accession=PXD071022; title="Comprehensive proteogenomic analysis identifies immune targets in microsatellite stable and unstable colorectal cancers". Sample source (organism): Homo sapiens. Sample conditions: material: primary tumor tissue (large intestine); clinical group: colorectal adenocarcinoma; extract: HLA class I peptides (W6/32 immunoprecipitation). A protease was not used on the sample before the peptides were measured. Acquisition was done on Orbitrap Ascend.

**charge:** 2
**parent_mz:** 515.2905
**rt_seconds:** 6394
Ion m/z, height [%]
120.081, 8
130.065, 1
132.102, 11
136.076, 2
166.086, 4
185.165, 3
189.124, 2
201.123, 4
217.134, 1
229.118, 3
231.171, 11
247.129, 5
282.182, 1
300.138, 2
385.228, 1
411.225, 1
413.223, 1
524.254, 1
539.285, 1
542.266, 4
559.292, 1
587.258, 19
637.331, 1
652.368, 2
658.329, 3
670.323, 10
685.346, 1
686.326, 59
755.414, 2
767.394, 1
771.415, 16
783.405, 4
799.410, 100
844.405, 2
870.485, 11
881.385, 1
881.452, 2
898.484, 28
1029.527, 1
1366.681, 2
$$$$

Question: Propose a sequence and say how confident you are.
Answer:
1) RDWEVLVL	0.98

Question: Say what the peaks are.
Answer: {"132.10": "y1", "231.17": "y2", "587.26": "b4", "686.33": "b5", "799.41": "b6", "898.48": "b7", "881.45": "b7-NH3", "658.33": "a5", "771.42": "a6", "870.49": "a7", "201.12": "int(EV-CO)", "229.12": "int(EV)"}

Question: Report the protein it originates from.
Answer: G1/S-specific cyclin-D3 (CCND3, P30281), residues 138 to 145.

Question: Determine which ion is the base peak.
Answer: That peak, m/z 799.410, is b6: the first 6 residues (RDWEVL), charge 1+.

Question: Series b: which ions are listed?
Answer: b4, b5, b6 and b7.